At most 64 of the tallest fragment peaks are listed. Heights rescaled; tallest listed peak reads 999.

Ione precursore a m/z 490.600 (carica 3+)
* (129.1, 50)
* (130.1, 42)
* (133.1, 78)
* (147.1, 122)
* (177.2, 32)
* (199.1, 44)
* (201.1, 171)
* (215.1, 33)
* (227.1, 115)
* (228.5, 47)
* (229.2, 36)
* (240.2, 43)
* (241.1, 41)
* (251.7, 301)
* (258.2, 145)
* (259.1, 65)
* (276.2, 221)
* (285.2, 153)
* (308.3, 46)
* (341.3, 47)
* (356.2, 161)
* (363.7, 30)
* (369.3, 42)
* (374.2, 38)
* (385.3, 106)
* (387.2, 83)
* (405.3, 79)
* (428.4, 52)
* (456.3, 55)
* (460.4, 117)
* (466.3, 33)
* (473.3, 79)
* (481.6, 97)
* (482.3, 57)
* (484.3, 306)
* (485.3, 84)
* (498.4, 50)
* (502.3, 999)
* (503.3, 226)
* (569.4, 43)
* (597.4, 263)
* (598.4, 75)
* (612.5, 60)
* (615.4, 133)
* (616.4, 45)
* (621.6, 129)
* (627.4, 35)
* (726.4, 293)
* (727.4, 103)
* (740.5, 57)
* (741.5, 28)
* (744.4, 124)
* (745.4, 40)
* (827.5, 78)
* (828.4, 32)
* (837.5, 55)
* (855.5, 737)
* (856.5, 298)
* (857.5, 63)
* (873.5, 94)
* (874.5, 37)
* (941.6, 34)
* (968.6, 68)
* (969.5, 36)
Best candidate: DIRVIEELPEEK 99%
Explained intensity: 74%; Bond coverage: 10 of 11; Organism: Ruminiclostridium cellulolyticum; Neutral mass: 1468.778 Da
Fragment matches:
  147.1 y1+
  276.2 y2+
  405.3 y3+
  502.3 y4+
  251.7 y4++
  615.4 y5+
  744.4 y6+
  873.5 y7+
  621.6 y10++
  229.2 b2+
  385.3 b3+
  484.3 b4+
  597.4 b5+
  726.4 b6+
  855.5 b7+
  968.6 b8+
  129.1 y1-H2O+
  258.2 y2-H2O+
  387.2 y3-H2O+
  466.3 b4-H2O+
  837.5 b7-H2O+
  201.1 a2+
  456.3 a4+
  569.4 a5+
  485.3 b4+ 13C
  503.3 y4+ 13C
  598.4 b5+ 13C
  616.4 y5+ 13C
  727.4 b6+ 13C
  745.4 y6+ 13C
  856.5 b7+ 13C
  874.5 y7+ 13C

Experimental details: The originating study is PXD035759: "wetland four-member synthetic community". Conditions of this sample: organism: Ruminiclostridium cellulolyticum + Desulfovibrio vulgaris + Methanospirillum hungatei + Methanosaeta concilii; strain: H10 + Hildenborough + JF-1 + GP6; material: cells (quad-culture cell pellet); medium: modified VM medium with 10 g/L cellulose. The proteins were cleaved with trypsin. Tandem mass spectra were obtained on LTQ Orbitrap Elite by means of HCD fragmentation. The fragment scans are low resolution (about ±0.5 m/z).